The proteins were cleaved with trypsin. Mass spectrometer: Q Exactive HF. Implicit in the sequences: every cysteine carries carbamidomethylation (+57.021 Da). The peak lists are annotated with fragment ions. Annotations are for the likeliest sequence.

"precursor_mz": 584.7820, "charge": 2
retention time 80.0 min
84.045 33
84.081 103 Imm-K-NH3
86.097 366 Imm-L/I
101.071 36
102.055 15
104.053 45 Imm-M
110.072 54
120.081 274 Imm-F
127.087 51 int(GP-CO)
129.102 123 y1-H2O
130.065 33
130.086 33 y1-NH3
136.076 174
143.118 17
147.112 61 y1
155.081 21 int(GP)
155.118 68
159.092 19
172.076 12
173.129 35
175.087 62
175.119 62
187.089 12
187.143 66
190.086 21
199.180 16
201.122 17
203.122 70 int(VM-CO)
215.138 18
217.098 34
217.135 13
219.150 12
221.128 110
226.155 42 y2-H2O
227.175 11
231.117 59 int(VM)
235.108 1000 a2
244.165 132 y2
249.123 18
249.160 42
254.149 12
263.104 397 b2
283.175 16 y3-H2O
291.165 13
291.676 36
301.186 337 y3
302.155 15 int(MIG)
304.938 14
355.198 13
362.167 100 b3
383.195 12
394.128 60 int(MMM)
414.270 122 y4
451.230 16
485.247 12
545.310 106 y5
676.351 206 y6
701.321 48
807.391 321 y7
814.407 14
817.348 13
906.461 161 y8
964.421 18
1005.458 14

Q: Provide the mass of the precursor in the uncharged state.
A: 1167.549 Da, obtained as 2 × (m/z − 1.00728).

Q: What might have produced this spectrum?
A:
* DFVMMMIGPK (0.99)

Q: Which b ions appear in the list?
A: b2 and b3.

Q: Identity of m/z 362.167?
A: The ion observed at m/z 362.167 is b3. It represents the first 3 residues (DFV), charge 1+.

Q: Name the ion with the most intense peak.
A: At m/z 235.108: a2, corresponding to the first 2 residues (DF), charge 1+, minus CO.

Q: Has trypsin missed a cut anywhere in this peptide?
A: No site was missed.